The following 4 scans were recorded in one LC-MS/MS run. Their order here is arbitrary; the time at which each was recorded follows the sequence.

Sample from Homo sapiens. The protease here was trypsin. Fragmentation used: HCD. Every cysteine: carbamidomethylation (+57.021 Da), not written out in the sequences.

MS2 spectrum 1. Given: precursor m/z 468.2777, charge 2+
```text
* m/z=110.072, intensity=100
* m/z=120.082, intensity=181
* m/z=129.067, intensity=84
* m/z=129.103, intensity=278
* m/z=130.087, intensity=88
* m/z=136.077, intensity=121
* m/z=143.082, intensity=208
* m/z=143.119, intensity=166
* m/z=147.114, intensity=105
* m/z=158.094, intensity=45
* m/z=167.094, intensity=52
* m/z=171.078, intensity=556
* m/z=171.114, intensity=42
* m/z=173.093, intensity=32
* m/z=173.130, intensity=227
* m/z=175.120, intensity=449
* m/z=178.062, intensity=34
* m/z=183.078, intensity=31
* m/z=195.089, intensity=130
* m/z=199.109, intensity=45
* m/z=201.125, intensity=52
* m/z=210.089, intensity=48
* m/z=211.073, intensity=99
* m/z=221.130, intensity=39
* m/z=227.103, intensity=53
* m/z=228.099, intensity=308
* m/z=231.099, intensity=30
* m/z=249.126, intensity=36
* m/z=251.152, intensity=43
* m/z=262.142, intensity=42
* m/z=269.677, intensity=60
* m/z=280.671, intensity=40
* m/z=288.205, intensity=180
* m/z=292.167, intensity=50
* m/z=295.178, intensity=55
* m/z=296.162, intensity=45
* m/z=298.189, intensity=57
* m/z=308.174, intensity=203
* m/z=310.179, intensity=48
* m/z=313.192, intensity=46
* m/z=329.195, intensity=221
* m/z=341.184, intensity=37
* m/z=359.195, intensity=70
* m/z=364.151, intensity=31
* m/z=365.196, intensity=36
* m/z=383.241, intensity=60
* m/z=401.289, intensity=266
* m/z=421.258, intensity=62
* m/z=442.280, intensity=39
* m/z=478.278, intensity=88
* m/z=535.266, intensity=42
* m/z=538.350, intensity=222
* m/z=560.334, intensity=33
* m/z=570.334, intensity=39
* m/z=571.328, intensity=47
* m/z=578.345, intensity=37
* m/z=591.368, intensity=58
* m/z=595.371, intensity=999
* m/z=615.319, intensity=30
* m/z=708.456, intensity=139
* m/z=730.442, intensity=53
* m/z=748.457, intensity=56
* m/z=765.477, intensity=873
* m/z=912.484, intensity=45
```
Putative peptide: [+42.0106]-QGIGHLLR [99%]
Ion assignments: [(595.371, "y5"), (765.477, "y7"), (171.078, "b1"), (175.120, "y1"), (228.099, "b2"), (401.289, "y3"), (538.350, "y4"), (143.082, "a1"), (308.174, "int. IGH"), (288.205, "y2"), (143.119, "int. GI-CO"), (708.456, "y6"), (195.089, "int. GH"), (110.072, "imm. H"), (211.073, "b2-NH3"), (421.258, "int. IGHL"), (269.677, "y4++"), (383.241, "y7++"), (298.189, "y5++"), (748.457, "y7-NH3"), (167.094, "int. GH-CO"), (210.089, "b2-H2O"), (313.192, "a3"), (158.094, "y1-NH3"), (251.152, "int. HL"), (171.114, "int. GI"), (535.266, "b5"), (578.345, "y5-NH3"), (341.184, "b3"), (365.196, "int. GIGH")]
Elution time: 43.4 minutes

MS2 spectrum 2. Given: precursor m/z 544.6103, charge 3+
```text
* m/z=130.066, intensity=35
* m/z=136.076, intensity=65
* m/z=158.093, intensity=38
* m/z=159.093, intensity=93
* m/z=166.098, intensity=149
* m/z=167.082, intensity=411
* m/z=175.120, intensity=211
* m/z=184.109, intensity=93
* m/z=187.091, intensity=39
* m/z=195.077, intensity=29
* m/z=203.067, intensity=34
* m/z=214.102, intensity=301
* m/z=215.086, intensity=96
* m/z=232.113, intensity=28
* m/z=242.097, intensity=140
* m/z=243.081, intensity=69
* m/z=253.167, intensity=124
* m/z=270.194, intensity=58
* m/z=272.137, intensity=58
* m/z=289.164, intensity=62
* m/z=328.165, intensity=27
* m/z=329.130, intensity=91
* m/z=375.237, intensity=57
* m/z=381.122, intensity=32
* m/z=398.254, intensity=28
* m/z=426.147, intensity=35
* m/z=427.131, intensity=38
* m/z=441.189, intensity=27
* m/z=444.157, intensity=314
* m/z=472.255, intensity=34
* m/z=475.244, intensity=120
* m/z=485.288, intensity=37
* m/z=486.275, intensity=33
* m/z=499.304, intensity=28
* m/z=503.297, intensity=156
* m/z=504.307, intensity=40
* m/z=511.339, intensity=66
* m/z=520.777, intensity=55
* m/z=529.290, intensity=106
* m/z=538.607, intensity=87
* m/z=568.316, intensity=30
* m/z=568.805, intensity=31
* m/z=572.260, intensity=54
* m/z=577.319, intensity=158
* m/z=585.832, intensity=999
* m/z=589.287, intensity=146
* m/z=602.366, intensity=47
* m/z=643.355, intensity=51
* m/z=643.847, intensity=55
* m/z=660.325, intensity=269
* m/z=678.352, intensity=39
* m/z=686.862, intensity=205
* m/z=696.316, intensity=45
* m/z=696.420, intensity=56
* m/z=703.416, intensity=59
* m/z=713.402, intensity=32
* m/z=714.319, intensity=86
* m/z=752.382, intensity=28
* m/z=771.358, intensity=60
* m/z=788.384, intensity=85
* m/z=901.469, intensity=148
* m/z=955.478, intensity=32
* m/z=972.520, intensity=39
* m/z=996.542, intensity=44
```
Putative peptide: QMSDLRLQANWNR [99%]
Ion assignments: [(585.832, "y9++"), (444.157, "b4-H2O"), (660.325, "y5"), (175.120, "y1"), (686.862, "y11++"), (577.319, "y9-NH3++"), (901.469, "y7"), (589.287, "y4"), (242.097, "b2-H2O"), (475.244, "y3"), (529.290, "y8++"), (159.093, "imm. W"), (329.130, "b3-H2O"), (538.607, "parent-H2O+++"), (788.384, "y6"), (243.081, "b2-NH3"), (511.339, "int. LRLQ"), (289.164, "y2"), (771.358, "y6-NH3"), (270.194, "int. LR"), (272.137, "y2-NH3"), (520.777, "y8-NH3++"), (572.260, "y4-NH3"), (678.352, "y11-NH3++"), (158.093, "y1-NH3"), (203.067, "int. SD"), (472.255, "int. SDLR"), (955.478, "b8-NH3"), (232.113, "a2"), (398.254, "int. RLQ"), (752.382, "y12++")]
Elution time: 43.3 minutes

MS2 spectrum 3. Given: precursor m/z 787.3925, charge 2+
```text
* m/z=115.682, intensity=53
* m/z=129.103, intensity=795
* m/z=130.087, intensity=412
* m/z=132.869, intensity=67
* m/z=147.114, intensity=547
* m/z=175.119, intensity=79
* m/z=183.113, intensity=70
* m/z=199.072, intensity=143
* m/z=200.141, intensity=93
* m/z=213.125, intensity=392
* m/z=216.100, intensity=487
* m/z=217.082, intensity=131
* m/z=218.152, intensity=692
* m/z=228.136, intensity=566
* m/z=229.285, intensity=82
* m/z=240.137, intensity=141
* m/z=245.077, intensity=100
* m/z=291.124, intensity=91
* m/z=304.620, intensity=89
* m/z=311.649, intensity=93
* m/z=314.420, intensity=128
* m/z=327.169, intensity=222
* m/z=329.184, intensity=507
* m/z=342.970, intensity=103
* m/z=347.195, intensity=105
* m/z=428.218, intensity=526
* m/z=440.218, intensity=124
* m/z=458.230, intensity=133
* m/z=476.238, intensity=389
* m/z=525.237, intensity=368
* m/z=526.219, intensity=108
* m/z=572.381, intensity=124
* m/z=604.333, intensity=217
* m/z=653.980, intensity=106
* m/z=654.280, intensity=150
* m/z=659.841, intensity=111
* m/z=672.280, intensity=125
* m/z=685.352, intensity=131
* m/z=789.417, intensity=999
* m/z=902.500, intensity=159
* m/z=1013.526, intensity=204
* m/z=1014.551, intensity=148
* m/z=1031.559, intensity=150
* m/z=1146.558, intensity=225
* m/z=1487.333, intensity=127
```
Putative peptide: [+42.0106]-GLNTDELGQKEEAK [99%]
Ion assignments: [(789.417, "y7"), (129.103, "y1-H2O"), (218.152, "y2"), (228.136, "int. LN"), (147.114, "y1"), (428.218, "b4"), (329.184, "y3-H2O"), (216.100, "int. NT"), (130.087, "y1-NH3"), (213.125, "b2"), (476.238, "y4"), (525.237, "b5-H2O"), (327.169, "b3"), (604.333, "y5"), (1013.526, "y9-H2O"), (902.500, "y8"), (654.280, "b6-H2O"), (199.072, "int. TD-H2O"), (458.230, "y4-H2O"), (217.082, "int. TD"), (526.219, "b5-NH3"), (347.195, "y3"), (245.077, "int. DE"), (200.141, "y2-H2O")]
Elution time: 35.0 minutes

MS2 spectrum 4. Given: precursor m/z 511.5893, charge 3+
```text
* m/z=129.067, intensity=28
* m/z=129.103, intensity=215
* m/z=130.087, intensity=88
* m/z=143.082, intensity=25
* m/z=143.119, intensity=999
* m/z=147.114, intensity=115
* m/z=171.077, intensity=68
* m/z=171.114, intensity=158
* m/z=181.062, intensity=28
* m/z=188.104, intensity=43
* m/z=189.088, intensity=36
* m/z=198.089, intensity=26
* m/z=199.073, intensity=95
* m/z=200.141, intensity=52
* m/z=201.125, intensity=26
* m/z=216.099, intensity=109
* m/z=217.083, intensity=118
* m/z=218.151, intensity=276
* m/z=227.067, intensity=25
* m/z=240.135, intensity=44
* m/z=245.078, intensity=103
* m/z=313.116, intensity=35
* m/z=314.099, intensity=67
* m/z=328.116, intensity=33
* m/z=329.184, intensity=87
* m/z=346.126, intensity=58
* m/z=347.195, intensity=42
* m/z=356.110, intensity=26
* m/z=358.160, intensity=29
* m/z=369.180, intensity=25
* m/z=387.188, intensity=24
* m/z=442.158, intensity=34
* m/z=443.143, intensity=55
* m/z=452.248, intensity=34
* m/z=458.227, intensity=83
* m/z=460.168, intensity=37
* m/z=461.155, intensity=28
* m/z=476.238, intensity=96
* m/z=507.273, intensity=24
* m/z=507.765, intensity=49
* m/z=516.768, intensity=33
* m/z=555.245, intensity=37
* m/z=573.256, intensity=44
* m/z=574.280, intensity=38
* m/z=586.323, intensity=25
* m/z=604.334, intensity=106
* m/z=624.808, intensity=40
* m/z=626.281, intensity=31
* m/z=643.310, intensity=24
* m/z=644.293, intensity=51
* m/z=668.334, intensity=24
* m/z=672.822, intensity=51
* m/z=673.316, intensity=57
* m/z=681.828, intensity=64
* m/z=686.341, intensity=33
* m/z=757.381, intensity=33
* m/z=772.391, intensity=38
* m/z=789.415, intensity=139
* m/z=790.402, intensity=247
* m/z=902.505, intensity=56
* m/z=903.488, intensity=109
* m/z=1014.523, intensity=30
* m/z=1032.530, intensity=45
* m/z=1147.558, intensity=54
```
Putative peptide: GLNTDELGQ[+0.9840]KEEAK [99%]
Ion assignments: [(143.119, "a2"), (218.151, "y2"), (790.402, "y7"), (129.103, "y1-H2O"), (171.114, "b2"), (217.083, "int. TD"), (147.114, "y1"), (903.488, "y8"), (216.099, "int. NT"), (604.334, "y5"), (245.078, "int. DE"), (476.238, "y4"), (199.073, "int. TD-H2O"), (130.087, "y1-NH3"), (329.184, "y3-H2O"), (458.227, "y4-H2O"), (681.828, "y12++"), (346.126, "int. TDE"), (673.316, "y12-NH3++"), (1147.558, "y10"), (200.141, "y2-H2O"), (672.822, "y12-H2O++"), (507.765, "y9-H2O++"), (1032.530, "y9"), (188.104, "int. NT-CO"), (347.195, "y3"), (624.808, "y11++"), (574.280, "y10++"), (772.391, "y7-H2O"), (460.168, "int. NTDE"), (189.088, "int. TD-CO"), (452.248, "y8++"), (516.768, "y9++"), (328.116, "int. TDE-H2O"), (1014.523, "y9-H2O"), (201.125, "y2-NH3"), (198.089, "int. NT-H2O"), (369.180, "b4-NH3"), (227.067, "int. DE-H2O"), (586.323, "y5-H2O"), (387.188, "y7-NH3++")]
Elution time: 29.6 minutes